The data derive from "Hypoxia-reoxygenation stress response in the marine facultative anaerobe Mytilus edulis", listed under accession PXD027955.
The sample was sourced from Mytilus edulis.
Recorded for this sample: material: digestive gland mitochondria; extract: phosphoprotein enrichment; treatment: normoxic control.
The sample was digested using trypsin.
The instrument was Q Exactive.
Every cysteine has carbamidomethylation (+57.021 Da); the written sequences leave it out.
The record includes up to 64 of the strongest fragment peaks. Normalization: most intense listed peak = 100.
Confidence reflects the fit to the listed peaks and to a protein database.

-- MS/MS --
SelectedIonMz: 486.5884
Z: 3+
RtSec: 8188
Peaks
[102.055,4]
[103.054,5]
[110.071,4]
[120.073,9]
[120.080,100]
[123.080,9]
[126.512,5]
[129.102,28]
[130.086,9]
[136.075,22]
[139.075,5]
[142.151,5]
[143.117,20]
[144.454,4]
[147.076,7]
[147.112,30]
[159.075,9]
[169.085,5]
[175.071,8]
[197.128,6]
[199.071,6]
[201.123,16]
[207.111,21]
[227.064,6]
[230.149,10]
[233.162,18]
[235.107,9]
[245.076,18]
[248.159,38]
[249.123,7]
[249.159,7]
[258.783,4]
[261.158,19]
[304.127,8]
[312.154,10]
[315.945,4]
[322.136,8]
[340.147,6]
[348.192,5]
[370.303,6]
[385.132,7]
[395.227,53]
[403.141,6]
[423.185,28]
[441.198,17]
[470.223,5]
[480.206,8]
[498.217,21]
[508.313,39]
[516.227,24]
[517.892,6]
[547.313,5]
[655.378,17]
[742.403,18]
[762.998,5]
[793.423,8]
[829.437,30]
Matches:
#1 EDITGISSFIFTK - very strong
Mods: none
Theoretical neutral mass: 1456.7450 Da
Explained intensity: 74%
Cleavages seen: 9 of 12
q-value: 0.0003
Residues whose order the peaks leave open: E1-D2, I3-G5
Matched peaks: y1 (147.112), y2 (248.159), y3 (395.227), y4 (508.313), y5 (655.378), y6 (742.403), y7 (829.437), b2 (245.076), b5 (516.227), y1-H2O (129.102), y1-NH3 (130.086), y2-H2O (230.149), b2-H2O (227.064), b3-H2O (340.147), b4-H2O (441.198), b5-H2O (498.217), a1 (102.055), int. SS-CO (147.076), int. TG (159.075), int. SS (175.071), int. IS (201.123), int. SF-CO (207.111), int. FI-CO (233.162), int. SF (235.107), int. FT (249.123), int. FI (261.158), int. SSF-H2O (304.127), int. SSF (322.136), int. SFI (348.192), immonium F (120.080)